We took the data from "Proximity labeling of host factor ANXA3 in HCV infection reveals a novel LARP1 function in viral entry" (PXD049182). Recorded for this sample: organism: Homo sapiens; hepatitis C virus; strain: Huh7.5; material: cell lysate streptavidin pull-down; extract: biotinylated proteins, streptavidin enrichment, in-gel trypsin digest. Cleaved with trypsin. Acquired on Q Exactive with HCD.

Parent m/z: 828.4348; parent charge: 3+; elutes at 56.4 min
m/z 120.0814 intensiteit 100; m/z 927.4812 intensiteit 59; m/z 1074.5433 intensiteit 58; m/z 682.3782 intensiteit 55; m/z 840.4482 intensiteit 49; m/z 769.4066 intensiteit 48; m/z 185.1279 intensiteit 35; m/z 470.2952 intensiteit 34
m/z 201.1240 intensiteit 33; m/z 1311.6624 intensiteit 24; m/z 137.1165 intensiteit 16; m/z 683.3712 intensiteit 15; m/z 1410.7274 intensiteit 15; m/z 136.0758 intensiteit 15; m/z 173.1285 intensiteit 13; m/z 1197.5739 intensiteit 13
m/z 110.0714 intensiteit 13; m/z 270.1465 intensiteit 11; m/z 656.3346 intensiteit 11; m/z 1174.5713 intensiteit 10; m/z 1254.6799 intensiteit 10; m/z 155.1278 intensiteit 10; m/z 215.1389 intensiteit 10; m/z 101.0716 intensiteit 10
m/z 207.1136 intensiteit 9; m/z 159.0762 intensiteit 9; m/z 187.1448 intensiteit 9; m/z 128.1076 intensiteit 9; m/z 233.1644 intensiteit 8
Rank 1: VTSVVFHPSQDLVFSASPDATIR[+10.0083]
How sure: strong
PTMs: a heavy SILAC label on R23
Molecular formula: C105[13C]6H173N25[15N]4O35
Precursor mass error: +3.8 ppm
Matched intensity: 77%
Bond coverage: 8 of 22
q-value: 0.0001
Protein match: Pre-mRNA-processing factor 19 (PRPF19, Q9UMS4)
Residues: 267-289
What each peak is:
* 185.1279 = y1
* 470.2952 = y4
* 682.3782 = y6
* 769.4066 = y7
* 840.4482 = y8
* 927.4812 = y9
* 1074.5433 = y10
* 201.1240 = b2
* 270.1465 = b3-H2O
* 173.1285 = a2
* 159.0762 = int SA
* 187.1448 = int TI-CO
* 215.1389 = int TI
* 101.0716 = immonium Q
* 110.0714 = immonium H
* 120.0814 = immonium F